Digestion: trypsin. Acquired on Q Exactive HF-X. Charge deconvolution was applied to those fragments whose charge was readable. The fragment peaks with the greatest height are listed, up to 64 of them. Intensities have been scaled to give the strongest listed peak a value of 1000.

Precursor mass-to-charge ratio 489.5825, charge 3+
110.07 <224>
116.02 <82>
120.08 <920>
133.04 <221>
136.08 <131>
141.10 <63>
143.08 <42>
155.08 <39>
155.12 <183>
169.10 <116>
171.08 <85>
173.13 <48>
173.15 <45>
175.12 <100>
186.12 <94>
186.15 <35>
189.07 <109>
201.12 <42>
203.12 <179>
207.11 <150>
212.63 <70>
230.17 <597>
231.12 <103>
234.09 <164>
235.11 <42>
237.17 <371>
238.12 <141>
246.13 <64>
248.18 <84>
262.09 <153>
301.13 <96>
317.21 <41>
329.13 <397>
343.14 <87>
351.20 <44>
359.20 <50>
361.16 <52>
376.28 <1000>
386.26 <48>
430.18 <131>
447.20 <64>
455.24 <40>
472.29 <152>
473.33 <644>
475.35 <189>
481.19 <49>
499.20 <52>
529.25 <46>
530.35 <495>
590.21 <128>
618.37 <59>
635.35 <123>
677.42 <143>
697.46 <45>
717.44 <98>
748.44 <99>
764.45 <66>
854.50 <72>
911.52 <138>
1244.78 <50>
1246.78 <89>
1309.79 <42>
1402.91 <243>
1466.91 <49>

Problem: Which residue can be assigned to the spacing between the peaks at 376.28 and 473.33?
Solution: Between the peaks lies a gap of 97.05, matching proline (P), for which the residue mass is 97.05.

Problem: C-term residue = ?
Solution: Lysine (K)

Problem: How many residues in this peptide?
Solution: The peptide is 11 residues long.

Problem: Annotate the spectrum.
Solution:
120.08 → imm(F)
133.04 → a1
141.10 → PA-CO internal
155.08 → GP internal
169.10 → PA internal
173.13 → IS-CO internal
201.12 → IS internal
207.11 → SF-CO internal
230.17 → whole tag
234.09 → a2
235.11 → SF internal
237.17 → y2²⁺
262.09 → b2
329.13 → PAC(cam) internal
343.14 → C(cam)IS-H2O internal
361.16 → C(cam)IS internal
376.28 → y1
430.18 → b4
473.33 → y2
529.25 → PAC(cam)IS internal
530.35 → y3
590.21 → b5
677.42 → y4
764.45 → y5

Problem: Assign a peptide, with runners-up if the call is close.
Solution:
* C(cam)TPAC(cam)ISFGPK(tmt) | high

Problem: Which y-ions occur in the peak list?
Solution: y1, y2, y3, y4 and y5.

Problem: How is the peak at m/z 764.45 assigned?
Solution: m/z 764.45 is due to y5, that is, the last 5 residues (SFGPK), charge 1+.